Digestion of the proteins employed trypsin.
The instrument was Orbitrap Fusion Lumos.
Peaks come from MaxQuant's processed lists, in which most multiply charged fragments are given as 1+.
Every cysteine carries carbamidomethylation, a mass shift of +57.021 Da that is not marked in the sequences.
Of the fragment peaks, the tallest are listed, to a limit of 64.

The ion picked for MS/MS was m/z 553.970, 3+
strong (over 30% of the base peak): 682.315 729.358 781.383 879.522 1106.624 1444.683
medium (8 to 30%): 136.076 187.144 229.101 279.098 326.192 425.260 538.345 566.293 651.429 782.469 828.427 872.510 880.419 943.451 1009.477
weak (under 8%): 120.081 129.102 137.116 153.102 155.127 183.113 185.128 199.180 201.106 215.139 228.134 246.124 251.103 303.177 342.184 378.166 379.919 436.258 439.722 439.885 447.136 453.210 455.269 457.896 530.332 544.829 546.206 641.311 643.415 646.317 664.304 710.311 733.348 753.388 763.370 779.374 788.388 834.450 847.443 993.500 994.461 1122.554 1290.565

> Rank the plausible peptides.
VK[Label:13C(6)15N(2)]DTDDVPMILVGNK[Label:13C(6)15N(2)]
Probability: 0.99

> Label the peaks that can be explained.
137.116,y1-H2O
155.127,y1
201.106,internal PM-CO
229.101,internal PM
326.192,y3
342.184,internal PMI
425.260,y4
439.722,b8++
447.136,internal DTDD
455.269,internal PMIL
538.345,y5
651.429,y6
664.304,b6-H2O
682.315,b6
753.388,b14++
763.370,b7-H2O
781.383,b7
782.469,y7
879.522,y8
1009.477,b9
1122.554,b10

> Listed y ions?
y1, y3, y4, y5, y6, y7 and y8.

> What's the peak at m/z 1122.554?
The peak at m/z 1122.554 is assigned to b10, which represents the first 10 residues (VKDTDDVPMI), charge 1+.